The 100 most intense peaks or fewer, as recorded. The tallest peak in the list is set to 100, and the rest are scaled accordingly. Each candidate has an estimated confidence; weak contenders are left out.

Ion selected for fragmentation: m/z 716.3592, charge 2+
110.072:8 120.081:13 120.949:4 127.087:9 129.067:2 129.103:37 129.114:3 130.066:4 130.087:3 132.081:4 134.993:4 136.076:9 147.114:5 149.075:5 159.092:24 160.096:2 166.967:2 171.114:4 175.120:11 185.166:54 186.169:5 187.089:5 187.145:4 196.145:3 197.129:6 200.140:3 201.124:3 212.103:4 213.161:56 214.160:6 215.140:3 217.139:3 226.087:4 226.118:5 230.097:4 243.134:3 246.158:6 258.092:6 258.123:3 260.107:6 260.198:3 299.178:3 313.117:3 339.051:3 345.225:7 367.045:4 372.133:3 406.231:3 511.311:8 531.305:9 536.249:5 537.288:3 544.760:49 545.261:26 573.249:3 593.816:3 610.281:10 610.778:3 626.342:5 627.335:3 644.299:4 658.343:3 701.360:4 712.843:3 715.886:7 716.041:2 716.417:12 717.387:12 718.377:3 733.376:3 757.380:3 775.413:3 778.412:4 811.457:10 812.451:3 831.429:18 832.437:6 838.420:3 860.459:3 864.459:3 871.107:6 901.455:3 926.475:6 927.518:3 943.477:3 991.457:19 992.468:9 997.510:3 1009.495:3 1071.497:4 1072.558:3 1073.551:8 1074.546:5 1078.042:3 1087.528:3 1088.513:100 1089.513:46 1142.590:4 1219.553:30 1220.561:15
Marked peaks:
175.12,y1 +R
246.16,y2 +A
345.23,y3 +V
531.31,y4 +W
831.43,y6 +NW
991.46,y7 +C[Carbamidomethyl]
1088.51,y8 +P
544.76,y8++
1219.55,y9 +M
610.28,y9++
213.16,b2 +VI
1071.50,y8-NH3
536.25,y8-NH3++
185.17,a2
171.11,int. VA
230.10,int. PC[Carbamidomethyl]-CO
258.09,int. PC[Carbamidomethyl]
372.13,int. PC[Carbamidomethyl]N
129.11,R immonium
159.09,W immonium
160.10,W immonium iso1
186.17,a2 iso1
545.26,y8++ iso1
610.78,y9++ iso1
832.44,y6 iso1
992.47,y7 iso1
1089.51,y8 iso1
1220.56,y9 iso1
ID: VIMPC[Carbamidomethyl]NWWVAR 0.99
Calculated monoisotopic mass: 1430.6951 Da; Precursor mass error: +6.1 ppm; Share of listed intensity explained: 61%; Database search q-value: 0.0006; Neutral mass: 1430.704 Da

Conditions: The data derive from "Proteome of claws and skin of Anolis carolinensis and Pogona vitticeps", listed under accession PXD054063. Organisms in this study: Anolis carolinensis and Pogona vitticeps. Tissue lysed in urea/thiourea/CHAPSO/DTT at 70 °C, homogenized, reduced, alkylated, SP3 bead cleanup, trypsin/LysC digestion, SPE; nano-LC Ultimate 3000 with Orbitrap Exploris 480 and FAIMS. Recorded for this sample: material: back skin. Digestion was done with trypsin. Fragmentation: HCD; instrument: Orbitrap Exploris 480.